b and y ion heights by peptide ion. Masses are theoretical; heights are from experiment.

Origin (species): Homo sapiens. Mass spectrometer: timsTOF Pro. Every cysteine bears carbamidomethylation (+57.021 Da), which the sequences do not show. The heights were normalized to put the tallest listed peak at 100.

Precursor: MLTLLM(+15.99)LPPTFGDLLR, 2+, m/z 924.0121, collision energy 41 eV
[
1015.557 (100%) "y9"
1128.641 (85%) "y10"
832.467 (83%) "b7"
918.504 (78%) "y8"
573.336 (77%) "y5"
720.404 (69%) "y6"
346.180 (59%) "b3"
1275.677 (52%) "y11"
719.383 (49%) "b6"
]

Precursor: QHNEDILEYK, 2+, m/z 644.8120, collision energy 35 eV
[
737.321 (100%) "b6"
850.405 (91%) "b7"
439.219 (86%) "y3"
552.303 (66%) "y4"
1023.499 (58%) "y8"
909.456 (52%) "y7"
665.387 (46%) "y5"
]

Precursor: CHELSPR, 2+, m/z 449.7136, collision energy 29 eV
[
272.172 (100%) "y2"
472.288 (76%) "y4"
601.330 (72%) "y5"
298.097 (70%) "b2"
738.389 (59%) "y6"
359.204 (57%) "y3"
427.139 (54%) "b3"
724.308 (38%) "b6"
]

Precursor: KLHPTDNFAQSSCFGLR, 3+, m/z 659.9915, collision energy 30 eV
[
826.388 (100%) "y7"
652.324 (87%) "y5"
513.245 (76%) "y9++"
739.356 (71%) "y6"
477.246 (69%) "b8++"
379.245 (69%) "b3"
576.793 (67%) "b10++"
800.365 (48%) "y14++"
692.373 (44%) "b6"
345.224 (43%) "y3"
1025.483 (40%) "y9"
953.484 (39%) "b8"
492.293 (33%) "y4"
1024.521 (32%) "b9"
620.309 (31%) "b11++"
1152.580 (31%) "b10"
954.446 (29%) "y8"
512.764 (29%) "b9++"
806.416 (24%) "b7"
902.428 (22%) "b16++"
]

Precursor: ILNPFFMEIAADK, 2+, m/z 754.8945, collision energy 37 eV
[
341.218 (100%) "b3"
227.175 (85%) "b2"
517.298 (84%) "y5"
924.450 (81%) "y8"
1282.614 (76%) "y11"
777.381 (72%) "y7"
1168.571 (52%) "y10"
1071.518 (50%) "y9"
646.341 (32%) "y6"
]

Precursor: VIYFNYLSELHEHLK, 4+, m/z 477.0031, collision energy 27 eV
[
526.298 (100%) "y4"
496.762 (66%) "y8++"
637.334 (64%) "b5"
397.256 (59%) "y3"
776.441 (55%) "y6"
800.398 (52%) "b6"
663.357 (50%) "y5"
823.404 (46%) "b13++"
376.223 (6%) "b3"
]